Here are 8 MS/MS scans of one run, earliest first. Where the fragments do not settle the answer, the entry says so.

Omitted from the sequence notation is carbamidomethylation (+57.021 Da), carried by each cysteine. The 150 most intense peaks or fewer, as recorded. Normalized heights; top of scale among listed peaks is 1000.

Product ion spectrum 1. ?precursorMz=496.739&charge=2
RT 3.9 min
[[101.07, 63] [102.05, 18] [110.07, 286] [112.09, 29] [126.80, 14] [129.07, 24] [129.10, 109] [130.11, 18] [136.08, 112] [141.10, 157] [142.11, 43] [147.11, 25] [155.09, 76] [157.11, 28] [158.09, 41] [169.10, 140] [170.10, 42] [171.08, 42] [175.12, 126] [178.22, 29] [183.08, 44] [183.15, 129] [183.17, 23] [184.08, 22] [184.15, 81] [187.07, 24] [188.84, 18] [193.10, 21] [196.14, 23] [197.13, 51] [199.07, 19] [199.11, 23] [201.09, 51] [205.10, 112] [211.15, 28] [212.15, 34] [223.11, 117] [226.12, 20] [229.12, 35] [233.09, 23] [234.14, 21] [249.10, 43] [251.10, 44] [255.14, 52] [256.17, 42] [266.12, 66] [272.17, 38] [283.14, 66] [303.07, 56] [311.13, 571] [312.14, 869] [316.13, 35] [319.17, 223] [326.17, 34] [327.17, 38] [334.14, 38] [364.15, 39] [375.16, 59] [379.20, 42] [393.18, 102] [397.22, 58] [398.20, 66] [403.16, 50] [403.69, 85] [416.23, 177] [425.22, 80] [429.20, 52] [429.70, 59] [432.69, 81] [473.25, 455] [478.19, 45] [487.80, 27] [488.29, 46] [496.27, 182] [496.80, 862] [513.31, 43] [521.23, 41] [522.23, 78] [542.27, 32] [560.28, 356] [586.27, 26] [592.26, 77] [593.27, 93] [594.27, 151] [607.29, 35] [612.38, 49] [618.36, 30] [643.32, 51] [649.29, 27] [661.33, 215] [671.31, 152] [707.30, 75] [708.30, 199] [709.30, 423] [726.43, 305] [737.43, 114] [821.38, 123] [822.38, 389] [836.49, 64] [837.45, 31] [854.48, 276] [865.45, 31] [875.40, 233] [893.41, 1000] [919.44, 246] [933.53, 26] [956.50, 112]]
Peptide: no reliable match

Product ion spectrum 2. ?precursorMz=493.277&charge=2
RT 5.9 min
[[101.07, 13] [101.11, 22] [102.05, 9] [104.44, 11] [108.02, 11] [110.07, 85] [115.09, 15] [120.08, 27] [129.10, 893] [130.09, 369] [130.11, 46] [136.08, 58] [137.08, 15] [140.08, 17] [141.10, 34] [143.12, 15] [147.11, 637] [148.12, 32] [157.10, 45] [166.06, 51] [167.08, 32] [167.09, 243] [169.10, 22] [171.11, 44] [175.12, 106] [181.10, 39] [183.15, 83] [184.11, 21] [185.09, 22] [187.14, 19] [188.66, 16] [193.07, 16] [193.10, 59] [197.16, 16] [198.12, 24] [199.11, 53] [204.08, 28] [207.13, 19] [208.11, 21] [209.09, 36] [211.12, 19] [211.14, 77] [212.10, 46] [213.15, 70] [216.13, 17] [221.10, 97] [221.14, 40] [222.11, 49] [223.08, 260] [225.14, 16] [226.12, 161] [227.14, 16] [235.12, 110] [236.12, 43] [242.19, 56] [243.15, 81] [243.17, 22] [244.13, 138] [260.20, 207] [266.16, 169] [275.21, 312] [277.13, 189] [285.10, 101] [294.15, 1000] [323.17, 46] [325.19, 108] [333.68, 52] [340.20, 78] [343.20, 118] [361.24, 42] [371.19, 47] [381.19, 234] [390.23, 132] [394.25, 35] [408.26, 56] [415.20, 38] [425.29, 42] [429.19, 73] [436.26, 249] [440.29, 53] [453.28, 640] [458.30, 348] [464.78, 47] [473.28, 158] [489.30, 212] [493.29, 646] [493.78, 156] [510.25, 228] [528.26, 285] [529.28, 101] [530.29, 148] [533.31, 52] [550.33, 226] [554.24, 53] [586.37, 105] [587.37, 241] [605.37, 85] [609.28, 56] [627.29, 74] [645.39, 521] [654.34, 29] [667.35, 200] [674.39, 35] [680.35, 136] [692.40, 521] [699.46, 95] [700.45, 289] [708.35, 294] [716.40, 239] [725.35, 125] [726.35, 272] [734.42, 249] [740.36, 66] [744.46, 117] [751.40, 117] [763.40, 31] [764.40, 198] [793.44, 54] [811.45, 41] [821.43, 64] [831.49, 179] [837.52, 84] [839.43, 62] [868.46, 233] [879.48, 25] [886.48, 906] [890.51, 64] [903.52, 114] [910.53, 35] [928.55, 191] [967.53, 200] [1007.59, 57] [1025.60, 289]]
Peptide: unassigned

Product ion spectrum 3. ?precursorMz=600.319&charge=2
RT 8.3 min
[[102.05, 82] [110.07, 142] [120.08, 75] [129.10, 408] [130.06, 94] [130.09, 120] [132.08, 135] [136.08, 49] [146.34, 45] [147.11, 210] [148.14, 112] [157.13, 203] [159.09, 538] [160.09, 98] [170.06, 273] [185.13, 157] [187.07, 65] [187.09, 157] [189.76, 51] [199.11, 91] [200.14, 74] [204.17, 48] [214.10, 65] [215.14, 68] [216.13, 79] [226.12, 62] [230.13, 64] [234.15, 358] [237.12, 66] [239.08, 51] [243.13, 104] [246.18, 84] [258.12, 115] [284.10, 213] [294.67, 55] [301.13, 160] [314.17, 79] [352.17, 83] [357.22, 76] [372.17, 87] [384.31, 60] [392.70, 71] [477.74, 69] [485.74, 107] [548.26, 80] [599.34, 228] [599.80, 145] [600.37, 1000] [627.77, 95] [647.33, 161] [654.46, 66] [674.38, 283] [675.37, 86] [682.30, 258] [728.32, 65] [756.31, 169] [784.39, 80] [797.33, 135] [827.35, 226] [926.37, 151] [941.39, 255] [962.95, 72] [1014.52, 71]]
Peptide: unknown

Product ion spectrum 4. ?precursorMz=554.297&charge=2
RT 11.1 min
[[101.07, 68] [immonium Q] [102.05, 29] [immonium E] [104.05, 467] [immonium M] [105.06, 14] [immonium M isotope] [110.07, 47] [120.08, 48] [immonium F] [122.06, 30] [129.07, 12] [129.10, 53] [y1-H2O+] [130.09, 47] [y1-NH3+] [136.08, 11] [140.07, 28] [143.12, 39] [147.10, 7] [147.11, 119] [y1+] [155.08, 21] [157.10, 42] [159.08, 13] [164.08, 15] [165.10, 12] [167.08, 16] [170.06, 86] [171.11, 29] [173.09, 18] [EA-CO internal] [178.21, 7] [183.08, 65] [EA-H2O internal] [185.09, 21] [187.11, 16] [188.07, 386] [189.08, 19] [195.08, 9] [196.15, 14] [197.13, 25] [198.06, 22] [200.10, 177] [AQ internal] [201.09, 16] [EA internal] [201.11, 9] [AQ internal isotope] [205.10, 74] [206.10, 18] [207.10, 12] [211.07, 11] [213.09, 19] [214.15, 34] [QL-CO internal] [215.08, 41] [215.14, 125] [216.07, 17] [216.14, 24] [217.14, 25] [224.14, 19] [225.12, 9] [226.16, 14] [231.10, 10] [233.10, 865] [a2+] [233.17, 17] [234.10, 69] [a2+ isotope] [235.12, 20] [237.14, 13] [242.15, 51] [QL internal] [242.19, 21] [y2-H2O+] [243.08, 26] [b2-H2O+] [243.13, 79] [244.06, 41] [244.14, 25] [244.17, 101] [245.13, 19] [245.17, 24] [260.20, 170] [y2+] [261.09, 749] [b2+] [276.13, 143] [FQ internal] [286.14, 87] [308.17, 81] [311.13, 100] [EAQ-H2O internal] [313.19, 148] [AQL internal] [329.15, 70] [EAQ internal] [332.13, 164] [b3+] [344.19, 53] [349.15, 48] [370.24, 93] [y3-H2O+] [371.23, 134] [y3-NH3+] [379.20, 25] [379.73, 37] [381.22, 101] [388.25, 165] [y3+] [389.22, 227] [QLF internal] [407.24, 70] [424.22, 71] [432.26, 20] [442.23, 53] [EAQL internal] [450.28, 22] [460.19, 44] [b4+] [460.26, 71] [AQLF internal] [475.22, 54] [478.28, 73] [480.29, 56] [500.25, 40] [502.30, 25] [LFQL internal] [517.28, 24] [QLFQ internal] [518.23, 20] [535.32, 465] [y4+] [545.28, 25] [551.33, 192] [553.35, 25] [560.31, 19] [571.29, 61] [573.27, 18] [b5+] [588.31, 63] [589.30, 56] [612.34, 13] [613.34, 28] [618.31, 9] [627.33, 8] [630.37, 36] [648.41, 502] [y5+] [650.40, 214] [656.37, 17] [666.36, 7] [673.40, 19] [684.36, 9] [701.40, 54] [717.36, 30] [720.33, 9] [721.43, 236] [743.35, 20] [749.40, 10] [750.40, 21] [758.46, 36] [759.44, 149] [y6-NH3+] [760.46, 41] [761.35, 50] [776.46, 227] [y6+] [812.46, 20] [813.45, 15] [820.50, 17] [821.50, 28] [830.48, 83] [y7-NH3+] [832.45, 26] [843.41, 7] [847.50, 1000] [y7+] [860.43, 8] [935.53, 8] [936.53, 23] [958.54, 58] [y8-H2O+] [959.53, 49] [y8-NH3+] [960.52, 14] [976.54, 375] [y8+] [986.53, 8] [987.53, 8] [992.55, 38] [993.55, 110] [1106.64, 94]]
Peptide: MEAQLFQLK
Confidence: 99%
Matched intensity: 64%

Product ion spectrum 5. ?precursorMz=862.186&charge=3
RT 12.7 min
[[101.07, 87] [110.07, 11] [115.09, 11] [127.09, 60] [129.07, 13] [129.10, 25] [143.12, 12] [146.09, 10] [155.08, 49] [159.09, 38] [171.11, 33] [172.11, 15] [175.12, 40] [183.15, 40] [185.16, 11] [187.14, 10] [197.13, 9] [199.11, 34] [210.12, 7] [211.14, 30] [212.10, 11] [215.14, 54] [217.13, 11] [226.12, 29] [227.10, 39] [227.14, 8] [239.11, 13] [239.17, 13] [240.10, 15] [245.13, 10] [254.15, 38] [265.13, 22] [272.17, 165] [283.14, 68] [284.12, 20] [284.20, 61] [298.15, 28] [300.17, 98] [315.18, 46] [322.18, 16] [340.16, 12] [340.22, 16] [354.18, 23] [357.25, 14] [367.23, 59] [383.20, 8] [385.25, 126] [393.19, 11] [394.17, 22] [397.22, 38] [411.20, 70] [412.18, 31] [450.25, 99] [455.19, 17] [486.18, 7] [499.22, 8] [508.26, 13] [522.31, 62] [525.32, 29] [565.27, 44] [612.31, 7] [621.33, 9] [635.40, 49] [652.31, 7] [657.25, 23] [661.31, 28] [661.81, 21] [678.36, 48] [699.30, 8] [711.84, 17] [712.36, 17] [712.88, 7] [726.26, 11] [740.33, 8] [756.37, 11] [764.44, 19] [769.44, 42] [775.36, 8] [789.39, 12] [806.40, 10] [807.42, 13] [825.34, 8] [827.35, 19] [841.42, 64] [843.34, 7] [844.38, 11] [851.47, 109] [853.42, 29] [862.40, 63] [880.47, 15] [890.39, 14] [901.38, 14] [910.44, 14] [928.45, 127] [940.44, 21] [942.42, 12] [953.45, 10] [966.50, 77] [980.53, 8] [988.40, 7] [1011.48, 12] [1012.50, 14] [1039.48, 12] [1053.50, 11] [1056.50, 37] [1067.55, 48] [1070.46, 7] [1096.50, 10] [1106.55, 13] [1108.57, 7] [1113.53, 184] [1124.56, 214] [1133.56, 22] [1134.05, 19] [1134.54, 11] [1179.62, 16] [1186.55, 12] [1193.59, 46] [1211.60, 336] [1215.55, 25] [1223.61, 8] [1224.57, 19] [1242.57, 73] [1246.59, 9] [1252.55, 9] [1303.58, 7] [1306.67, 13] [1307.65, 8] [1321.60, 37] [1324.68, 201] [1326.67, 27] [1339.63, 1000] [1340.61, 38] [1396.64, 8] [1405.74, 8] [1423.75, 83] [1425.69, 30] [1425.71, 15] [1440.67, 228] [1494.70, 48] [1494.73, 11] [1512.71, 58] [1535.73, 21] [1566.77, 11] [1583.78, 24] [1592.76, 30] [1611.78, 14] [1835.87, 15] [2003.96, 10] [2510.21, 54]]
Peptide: unknown

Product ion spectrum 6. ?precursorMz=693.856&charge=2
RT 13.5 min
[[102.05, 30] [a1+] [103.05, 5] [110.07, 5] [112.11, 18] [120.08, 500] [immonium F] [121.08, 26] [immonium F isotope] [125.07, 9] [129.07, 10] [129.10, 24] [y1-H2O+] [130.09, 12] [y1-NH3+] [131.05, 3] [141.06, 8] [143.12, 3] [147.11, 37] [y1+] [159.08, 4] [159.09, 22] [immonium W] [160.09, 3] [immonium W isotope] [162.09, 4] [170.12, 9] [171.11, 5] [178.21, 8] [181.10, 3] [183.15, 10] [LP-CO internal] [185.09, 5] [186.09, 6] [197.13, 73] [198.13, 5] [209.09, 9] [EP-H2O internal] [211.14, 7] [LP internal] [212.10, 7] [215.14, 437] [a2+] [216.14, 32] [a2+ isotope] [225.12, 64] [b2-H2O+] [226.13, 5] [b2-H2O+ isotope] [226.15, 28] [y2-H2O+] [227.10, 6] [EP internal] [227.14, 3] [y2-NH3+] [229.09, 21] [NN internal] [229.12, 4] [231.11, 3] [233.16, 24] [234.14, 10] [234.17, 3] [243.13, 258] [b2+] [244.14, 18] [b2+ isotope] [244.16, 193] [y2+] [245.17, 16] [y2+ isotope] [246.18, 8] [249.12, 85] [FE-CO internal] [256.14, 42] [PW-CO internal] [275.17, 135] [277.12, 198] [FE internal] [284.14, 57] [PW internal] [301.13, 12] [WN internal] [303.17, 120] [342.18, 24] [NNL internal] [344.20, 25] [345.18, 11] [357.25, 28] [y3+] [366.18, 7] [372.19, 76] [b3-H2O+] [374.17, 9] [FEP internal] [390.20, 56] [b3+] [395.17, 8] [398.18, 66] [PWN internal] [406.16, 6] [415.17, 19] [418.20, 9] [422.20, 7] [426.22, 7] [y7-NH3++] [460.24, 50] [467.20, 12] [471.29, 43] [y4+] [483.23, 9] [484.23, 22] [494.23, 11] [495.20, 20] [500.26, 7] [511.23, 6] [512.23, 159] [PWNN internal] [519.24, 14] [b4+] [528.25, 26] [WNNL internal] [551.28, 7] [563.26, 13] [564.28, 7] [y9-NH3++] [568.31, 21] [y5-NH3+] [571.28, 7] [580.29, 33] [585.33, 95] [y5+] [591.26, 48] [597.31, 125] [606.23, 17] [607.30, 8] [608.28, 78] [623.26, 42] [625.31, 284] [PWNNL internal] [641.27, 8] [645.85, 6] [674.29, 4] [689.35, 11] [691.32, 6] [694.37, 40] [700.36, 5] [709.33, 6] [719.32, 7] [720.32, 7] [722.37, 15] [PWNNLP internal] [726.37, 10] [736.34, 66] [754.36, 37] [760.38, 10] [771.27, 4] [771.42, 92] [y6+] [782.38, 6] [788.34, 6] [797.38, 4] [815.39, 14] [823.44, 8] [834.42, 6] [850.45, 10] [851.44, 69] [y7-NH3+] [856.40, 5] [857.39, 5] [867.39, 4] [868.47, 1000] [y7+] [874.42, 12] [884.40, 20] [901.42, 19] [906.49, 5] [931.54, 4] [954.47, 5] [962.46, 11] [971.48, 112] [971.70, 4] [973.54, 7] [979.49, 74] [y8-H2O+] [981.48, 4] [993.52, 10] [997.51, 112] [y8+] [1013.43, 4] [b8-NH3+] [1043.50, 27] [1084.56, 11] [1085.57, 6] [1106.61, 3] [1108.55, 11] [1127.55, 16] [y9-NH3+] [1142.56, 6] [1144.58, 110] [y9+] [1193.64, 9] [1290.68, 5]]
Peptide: ELFEPWNNLPK
Confidence: 99%
Matched intensity: 73%

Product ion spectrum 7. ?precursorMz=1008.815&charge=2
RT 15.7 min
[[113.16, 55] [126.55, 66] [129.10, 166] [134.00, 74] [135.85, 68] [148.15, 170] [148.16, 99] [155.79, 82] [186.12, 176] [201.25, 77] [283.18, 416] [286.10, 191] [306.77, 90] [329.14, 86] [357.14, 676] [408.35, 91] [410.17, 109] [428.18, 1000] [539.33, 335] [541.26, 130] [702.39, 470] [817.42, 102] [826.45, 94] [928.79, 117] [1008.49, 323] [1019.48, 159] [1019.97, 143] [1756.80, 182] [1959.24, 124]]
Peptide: unassigned

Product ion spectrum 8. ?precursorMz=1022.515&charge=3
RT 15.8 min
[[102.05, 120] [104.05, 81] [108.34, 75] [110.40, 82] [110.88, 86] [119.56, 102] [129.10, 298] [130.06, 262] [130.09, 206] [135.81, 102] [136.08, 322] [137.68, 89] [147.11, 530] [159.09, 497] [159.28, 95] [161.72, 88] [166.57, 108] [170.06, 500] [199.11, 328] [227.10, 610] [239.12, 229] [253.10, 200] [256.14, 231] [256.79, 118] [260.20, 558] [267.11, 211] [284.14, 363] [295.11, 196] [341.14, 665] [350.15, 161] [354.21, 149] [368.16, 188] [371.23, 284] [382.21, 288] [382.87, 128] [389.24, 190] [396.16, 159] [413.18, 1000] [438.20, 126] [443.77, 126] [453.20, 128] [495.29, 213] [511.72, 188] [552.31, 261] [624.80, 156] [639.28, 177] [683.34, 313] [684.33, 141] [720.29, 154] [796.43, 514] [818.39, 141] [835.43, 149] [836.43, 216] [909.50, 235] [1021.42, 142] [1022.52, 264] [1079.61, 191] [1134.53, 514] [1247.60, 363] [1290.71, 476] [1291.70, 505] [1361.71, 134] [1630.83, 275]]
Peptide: unidentified
A peptide near this m/z would explain some peaks: WPEPENPNGLILMYEIK, 2+, precursor 1022.02. Ions: y1+ = 147.11, y2+ = 260.20, b2+ = 284.14, y3+ = 389.24, b3+ = 413.18, y4+ = 552.31, y5+ = 683.34, y6+ = 796.43, b11+ = 1247.60, y11+ = 1290.71

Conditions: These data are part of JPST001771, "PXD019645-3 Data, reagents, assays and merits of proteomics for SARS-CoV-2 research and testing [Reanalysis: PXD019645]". Conditions of this sample: material: cells. Protease: trypsin. The mass spectrometer used for acquisition was Orbitrap Fusion Lumos.